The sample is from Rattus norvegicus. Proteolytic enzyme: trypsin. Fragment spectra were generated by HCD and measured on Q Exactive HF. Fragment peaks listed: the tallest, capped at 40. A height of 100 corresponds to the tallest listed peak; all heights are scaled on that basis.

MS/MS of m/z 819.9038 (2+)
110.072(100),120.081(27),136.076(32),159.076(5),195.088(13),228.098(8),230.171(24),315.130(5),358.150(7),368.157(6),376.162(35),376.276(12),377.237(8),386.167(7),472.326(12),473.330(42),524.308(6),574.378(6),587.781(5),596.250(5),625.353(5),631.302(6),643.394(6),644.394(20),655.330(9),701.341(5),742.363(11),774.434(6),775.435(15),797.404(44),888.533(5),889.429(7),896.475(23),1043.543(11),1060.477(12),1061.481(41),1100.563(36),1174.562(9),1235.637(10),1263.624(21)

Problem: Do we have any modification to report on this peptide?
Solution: Yes, it has a TMT 6/10/11-plex tag on the N-terminus.

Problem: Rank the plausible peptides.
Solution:
1) [TMT6plex]-FFTGDVFGYHGY, probability 90%

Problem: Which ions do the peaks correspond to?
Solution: imm H 110.072, imm F 120.081, imm Y 136.076, TG internal 159.076, HG internal 195.088, tag ion 230.171, y3-H2O 358.150, y3 376.162, b1 377.237, b2 524.308, y5 596.250, b3 625.353, b5 797.404, b6 896.475, b7 1043.543, b8 1100.563, a9 1235.637, b9 1263.624